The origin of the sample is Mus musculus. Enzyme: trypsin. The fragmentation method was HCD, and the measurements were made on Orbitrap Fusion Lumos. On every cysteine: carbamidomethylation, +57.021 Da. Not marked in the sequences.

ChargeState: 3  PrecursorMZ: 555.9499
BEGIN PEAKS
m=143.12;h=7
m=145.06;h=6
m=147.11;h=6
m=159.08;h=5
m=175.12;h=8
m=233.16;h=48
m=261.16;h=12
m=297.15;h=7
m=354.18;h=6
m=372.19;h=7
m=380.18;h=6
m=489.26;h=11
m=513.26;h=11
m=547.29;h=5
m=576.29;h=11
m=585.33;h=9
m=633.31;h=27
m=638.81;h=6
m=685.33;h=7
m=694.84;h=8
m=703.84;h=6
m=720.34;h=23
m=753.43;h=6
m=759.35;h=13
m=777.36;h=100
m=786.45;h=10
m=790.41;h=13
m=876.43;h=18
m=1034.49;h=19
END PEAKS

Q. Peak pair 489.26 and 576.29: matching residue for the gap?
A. Subtraction gives 87.03, which matches the residue mass of serine (S) (87.03).

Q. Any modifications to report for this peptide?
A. Yes. Modification list: a diglycine remnant of ubiquitin on K4.

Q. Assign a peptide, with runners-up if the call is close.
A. FIEK(+114.04)SAVGSGSWQR (confident, 99%)

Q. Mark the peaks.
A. y1 at 175.12, y3 at 489.26, y4 at 576.29, y5 at 633.31, y6 at 720.34, y7 at 777.36, y8 at 876.43, y10 at 1034.49, y11^2 at 638.81, b2 at 261.16, b6 at 790.41, y7-H2O at 759.35, y7-H2O^2 at 380.18, y12-NH3^2 at 694.84, b3-H2O at 372.19, a2 at 233.16, internal GS at 145.06, internal SA at 159.08